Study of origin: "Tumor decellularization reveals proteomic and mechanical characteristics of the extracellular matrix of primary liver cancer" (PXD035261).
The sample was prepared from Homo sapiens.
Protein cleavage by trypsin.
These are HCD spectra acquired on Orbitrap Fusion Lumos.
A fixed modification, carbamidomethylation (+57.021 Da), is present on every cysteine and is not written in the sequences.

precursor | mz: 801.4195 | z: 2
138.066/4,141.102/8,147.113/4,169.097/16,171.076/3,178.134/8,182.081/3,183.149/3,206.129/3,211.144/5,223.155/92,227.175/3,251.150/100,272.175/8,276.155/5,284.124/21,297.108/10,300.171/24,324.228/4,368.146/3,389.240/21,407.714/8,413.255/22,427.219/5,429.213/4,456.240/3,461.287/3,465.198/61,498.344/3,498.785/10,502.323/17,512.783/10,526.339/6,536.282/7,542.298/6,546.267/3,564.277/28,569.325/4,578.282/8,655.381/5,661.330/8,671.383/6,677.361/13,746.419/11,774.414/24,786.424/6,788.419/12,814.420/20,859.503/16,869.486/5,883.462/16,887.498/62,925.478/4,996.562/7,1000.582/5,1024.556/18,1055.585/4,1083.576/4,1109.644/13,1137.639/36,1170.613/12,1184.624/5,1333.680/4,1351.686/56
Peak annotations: 141.102 [int PA-CO], 169.097 [int PA], 182.081 [y1], 183.149 [int LP-CO], 211.144 [int LP], 223.155 [a2], 227.175 [int II], 251.150 [b2], 284.124 [int PAD], 297.108 [y2], 324.228 [int PII], 368.146 [y3], 407.714 [b7 2+], 427.219 [int PTLD], 456.240 [b8 2+], 461.287 [int HPII], 465.198 [y4], 512.783 [b9 2+], 564.277 [int PTLDH], 569.325 [b10 2+], 578.282 [y5], 661.330 [int PTLDHP], 677.361 [b6], 786.424 [a7], 788.419 [y7], 814.420 [b7], 925.478 [y8], 996.562 [a9], 1024.556 [b9], 1109.644 [a10], 1137.639 [b10], 1333.680 [y12-H2O], 1351.686 [y12]
Possible peptides:
1. HLPTLDHPIIPADY, probability 0.90
2. HLPTDLHPIIPADY, probability 0.10
Two adjacent residues could be the other way round.
Formula: C75H112N18O21
Backbone bonds with an ion: 9 of 13
Cleavage: one end was not made by the enzyme
Stretches of unproven order: H1-L2, P3-D6